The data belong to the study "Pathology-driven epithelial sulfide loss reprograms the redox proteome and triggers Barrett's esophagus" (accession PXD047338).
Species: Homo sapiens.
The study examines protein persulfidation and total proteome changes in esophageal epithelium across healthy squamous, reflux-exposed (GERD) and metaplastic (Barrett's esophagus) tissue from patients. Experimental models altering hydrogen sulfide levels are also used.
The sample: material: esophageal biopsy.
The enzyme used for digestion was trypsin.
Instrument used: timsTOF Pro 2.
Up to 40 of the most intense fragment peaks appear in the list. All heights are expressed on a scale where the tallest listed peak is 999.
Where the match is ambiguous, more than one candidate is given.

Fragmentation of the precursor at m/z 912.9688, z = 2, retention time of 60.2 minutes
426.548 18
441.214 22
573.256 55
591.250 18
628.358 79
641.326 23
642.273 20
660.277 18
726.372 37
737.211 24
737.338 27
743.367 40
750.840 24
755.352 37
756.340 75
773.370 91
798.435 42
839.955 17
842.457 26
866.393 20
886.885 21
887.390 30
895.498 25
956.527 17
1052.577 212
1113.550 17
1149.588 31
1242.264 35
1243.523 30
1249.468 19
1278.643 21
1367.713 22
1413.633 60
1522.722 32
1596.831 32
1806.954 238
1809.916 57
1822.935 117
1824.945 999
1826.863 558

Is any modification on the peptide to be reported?
No.

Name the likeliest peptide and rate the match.
ETNLDSLPLVDTHSKR
Est. probability: 99%

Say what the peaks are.
y9 (1052.577), b7 (773.370), y5 (628.358), b7-NH3 (756.340), b5 (573.256), y6 (743.367), b7-H2O (755.352), b14 (1522.722), y7 (842.457), y12 (1367.713), b6-H2O (642.273), b6 (660.277), y15-NH3^2 (839.955)

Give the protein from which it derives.
Vimentin (VIM, P08670), residues 425 to 440.